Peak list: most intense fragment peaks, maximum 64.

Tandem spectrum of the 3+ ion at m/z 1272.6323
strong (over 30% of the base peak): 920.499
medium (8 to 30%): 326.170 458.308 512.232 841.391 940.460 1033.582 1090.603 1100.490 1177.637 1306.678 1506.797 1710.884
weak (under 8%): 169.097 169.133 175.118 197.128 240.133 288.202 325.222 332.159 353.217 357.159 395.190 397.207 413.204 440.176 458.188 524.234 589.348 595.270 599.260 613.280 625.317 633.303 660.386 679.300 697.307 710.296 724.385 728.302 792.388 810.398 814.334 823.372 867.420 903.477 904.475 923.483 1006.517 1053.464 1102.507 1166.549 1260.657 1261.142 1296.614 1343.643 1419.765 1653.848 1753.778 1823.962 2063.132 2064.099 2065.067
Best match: ESPVEADLVC(+57.02)PVPDSGTPAAIGFSLESGIPYAMGIIR
Confidence: confident
Modified residues: carbamidomethylation on C10
Formula: C169H267N41O55S2
Calculated monoisotopic mass: 3814.8798 Da
Bond coverage: 23 of 36
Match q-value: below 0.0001
Source protein: Amidophosphoribosyltransferase (purF, Q5LQ19)
Residues: 294-330
Observed mass: 3814.875 Da
Order taken from the database: E1-V4, E5-A6, P11-V12, P13-T17, P18-A20, P30-Y31, G34-I35
Assigned peaks: {"int. PA": 169.097, "int. PV-CO": 169.133, "y1+": 175.118, "int. PV": 197.128, "int. PAA": 240.133, "y2+": 288.202, "int. PVE": 326.170, "int. PYA": 332.159, "int. PAAI": 353.217, "int. VC(+57.02)P": 357.159, "b4-H2O+": 395.190, "int. PVEA": 397.207, "b4+": 413.204, "int. PDSGT": 458.188, "y4+": 458.308, "int. PVEAD": 512.232, "b5-H2O+": 524.234, "y5+": 589.348, "b6-H2O+": 595.270, "b6+": 613.280, "int. PVEADL": 625.317, "int. PYAMGI": 633.303, "y6+": 660.386, "b7-H2O+": 710.296, "b7+": 728.302, "b8+": 841.391, "y8-NH3+": 903.477, "y8-NH3+ isotope": 904.475, "y8+": 920.499, "b9+": 940.460, "y9+": 1033.582, "y10+": 1090.603, "b10+": 1100.490, "y11+": 1177.637, "b12+": 1296.614, "y12+": 1306.678, "y13+": 1419.765, "y14+": 1506.797, "y15+": 1653.848, "y16+": 1710.884, "b17+": 1753.778, "y17+": 1823.962}

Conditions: Organisms in this study: Alteromonas macleodii and Ruegeria pomeroyi DSS-3. Proteolysis: trypsin. The mass spectrometer was Orbitrap Fusion.